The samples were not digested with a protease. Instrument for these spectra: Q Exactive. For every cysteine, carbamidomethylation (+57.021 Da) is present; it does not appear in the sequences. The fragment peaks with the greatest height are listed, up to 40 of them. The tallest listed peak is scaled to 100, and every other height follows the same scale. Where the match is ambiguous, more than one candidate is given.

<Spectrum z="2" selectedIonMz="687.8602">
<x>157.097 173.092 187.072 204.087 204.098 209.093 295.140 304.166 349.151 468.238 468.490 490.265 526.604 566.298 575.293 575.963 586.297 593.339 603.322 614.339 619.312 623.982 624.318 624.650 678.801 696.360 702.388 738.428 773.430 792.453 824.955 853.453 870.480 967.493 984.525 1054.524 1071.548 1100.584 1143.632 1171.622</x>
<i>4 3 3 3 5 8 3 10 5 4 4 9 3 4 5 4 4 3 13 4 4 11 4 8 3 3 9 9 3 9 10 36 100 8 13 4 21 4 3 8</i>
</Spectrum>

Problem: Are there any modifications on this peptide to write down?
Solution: No, none to report.

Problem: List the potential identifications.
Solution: GVFSNPAVRTAAAN (99%)

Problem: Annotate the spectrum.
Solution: b2+ (157.097); internal TA (173.092); y2-NH3+ (187.072); y2+ (204.098); b3+ (304.166); internal FSN (349.151); y6-NH3+ (586.297); y6+ (603.322); y7+ (702.388); y8+ (773.430); y9-NH3+ (853.453); y9+ (870.480); y10-NH3+ (967.493); y10+ (984.525); y11-NH3+ (1054.524); y11+ (1071.548); b11+ (1100.584); a12+ (1143.632); b12+ (1171.622)

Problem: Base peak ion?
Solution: The ion at m/z 870.480 is y9+, corresponding to the last 9 residues (PAVRTAAAN), charge 1+.

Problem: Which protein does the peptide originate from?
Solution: Secretory carrier-associated membrane protein 3 (Scamp3, O35609, Mus musculus), residues 323 to 336 (shared; other genes: 1).

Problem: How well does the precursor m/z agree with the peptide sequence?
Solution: Theoretical m/z 687.8599; mass error +0.5 ppm.